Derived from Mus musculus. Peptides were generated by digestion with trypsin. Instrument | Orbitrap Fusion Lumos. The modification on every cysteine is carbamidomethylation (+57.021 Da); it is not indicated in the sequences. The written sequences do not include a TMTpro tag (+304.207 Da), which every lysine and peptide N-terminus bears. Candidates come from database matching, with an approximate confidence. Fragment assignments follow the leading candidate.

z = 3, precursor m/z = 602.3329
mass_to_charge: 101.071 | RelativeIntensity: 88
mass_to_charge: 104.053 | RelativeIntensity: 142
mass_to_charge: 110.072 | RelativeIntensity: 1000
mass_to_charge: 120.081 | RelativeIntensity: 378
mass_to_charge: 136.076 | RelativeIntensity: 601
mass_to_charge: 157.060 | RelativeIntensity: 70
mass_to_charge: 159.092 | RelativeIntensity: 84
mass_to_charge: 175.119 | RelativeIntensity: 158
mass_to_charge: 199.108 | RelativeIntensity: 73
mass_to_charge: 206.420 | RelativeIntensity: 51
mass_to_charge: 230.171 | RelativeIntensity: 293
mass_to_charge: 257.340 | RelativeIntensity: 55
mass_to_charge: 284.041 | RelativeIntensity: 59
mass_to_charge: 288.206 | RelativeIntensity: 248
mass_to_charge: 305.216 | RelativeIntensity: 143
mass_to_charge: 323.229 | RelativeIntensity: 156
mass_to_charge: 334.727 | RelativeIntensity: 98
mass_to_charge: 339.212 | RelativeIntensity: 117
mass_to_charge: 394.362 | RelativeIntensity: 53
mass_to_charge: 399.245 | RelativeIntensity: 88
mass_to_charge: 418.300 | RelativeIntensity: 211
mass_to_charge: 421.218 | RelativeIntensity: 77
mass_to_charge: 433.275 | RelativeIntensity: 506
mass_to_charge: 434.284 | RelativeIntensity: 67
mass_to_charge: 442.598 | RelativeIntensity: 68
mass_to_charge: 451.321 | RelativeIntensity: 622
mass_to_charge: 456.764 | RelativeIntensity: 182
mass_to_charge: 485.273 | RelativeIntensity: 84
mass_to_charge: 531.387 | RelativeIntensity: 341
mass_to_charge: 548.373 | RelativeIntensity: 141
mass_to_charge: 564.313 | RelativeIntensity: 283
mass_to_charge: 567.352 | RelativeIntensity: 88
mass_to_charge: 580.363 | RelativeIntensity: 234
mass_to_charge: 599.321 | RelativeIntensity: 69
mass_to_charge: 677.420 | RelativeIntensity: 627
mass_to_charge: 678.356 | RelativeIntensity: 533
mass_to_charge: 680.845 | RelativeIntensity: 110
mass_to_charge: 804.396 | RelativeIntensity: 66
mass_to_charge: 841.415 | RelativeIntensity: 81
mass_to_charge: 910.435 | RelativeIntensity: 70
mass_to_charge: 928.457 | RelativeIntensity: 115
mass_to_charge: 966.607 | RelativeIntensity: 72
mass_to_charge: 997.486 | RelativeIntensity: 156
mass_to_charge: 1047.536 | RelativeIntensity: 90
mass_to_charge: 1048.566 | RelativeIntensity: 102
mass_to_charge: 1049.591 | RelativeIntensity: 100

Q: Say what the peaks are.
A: {"451.321": "y(1)", "580.363": "y(2)", "677.420": "y(3)", "339.212": "y(3)^2+", "433.275": "b(1)", "564.313": "b(2)", "678.356": "b(3)", "841.415": "b(4)", "928.457": "b(5)", "910.435": "b(5)-18", "997.486": "b(6)-18", "101.071": "immonium Q", "104.053": "immonium M", "136.076": "immonium Y", "305.216": "tag ion"}

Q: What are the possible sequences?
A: QMNYSSLPEK (0.99)

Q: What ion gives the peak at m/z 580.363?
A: The annotation at m/z 580.363 is y(2), which stands for the last 2 residues (EK), charge 1+.

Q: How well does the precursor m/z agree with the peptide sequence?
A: The calculated m/z is 602.3301, so the error is +4.6 ppm.

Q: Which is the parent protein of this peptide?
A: Ras-related protein Rap-2c (Rap2c, Q8BU31), residues 163 to 172.

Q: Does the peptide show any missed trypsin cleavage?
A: Missed cleavages: none.